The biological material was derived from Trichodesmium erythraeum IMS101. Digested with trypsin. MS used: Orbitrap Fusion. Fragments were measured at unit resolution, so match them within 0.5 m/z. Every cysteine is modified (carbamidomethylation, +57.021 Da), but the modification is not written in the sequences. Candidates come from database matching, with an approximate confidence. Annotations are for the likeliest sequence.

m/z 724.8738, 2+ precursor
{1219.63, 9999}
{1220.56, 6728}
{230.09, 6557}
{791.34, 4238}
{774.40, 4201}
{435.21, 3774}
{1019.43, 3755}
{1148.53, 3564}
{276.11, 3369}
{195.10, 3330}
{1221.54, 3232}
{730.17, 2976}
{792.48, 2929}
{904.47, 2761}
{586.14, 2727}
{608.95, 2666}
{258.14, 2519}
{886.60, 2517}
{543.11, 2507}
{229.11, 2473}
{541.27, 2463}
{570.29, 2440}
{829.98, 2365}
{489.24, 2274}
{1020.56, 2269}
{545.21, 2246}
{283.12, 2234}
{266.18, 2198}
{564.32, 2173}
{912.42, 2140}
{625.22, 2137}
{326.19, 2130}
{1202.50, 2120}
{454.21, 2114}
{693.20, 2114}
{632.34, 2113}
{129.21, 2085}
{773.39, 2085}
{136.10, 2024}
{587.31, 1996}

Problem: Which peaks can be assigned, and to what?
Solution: y3 (435.21); y4 (564.32); y6 (791.34); y7 (904.47); y8 (1019.43); y9 (1148.53); y10 (1219.63); b2 (230.09); b5 (545.21); y6-H2O (773.39); y6-NH3 (774.40); y10-NH3 (1202.50); b3-H2O (283.12); y8+i (1020.56); y10+i (1220.56)

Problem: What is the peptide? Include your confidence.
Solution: TQAEDINLEFIR - confident, 99%

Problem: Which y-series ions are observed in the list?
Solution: y3, y4, y6, y7, y8, y9 and y10.

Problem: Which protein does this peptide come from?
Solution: histidine kinase (Tery_4155, Q10X62), residues 217 to 228.